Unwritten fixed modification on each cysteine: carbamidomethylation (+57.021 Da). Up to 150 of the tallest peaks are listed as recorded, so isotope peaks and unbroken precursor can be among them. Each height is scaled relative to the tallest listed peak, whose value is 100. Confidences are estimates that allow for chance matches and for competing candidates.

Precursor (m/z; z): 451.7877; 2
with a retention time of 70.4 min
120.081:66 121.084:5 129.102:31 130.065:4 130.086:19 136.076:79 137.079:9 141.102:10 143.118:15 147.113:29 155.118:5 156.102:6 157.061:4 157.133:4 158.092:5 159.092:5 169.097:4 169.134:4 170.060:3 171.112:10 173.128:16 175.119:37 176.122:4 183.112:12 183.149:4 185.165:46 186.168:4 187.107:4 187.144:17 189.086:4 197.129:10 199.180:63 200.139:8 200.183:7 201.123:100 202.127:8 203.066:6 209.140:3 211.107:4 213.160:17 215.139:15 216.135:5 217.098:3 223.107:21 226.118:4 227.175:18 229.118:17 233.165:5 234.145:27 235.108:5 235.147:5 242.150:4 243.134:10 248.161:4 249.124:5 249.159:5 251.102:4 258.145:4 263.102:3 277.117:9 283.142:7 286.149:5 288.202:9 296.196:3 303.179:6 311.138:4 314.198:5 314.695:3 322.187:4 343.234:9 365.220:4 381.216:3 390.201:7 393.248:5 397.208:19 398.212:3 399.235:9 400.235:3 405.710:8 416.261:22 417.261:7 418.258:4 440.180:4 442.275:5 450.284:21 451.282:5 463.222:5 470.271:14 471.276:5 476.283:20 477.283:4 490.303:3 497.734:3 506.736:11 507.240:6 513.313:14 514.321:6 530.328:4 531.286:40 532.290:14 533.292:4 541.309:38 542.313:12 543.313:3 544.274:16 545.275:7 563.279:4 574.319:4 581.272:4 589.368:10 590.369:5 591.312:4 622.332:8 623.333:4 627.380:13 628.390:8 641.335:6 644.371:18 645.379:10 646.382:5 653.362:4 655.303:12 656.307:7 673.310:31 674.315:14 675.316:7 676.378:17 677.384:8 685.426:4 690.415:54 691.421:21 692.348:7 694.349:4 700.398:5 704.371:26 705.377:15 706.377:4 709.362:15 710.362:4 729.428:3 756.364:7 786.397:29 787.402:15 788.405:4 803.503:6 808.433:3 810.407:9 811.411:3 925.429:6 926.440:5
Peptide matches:
- VLTISTLR (0.90)
Molecular formula: C40H75N11O12; Calculated monoisotopic mass: 901.5597 Da; Precursor error: +1.3 ppm; Explained intensity: 14%; Bond coverage: 6 of 7; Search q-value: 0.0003; Protein match: Nucleosome-remodeling factor subunit BPTF (BPTF, Q12830)
Assignments:
175.119	y(1) +R
288.202	y(2) +L
476.283	y(4) +ST
589.368	y(5) +I
690.415	y(6) +T
803.503	y(7) +L
213.160	b(2) +VL
158.092	y(1)-NH3
393.248	y(7)-H2O++
296.196	b(3)-H2O
185.165	a(2)
176.122	y(1) isotope
186.168	a(2) isotope
477.283	y(4) isotope
590.369	y(5) isotope
691.421	y(6) isotope
Another precursor seems to contribute: DIISDTSGDFRK (3+, m/z 451.89): y(1) 147.113, b(2) 229.118, y(3) 450.284, y(5) 622.332, y(6) 709.362, y(7) 810.407

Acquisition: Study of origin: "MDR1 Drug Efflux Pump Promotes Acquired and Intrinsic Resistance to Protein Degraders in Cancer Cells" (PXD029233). The sample was taken from Homo sapiens. Recorded for this sample: strain: SUM159; material: cancer cells; resistance: MZ1-resistant; extract: total proteome. Enzyme: trypsin. Tandem mass spectra were obtained by HCD.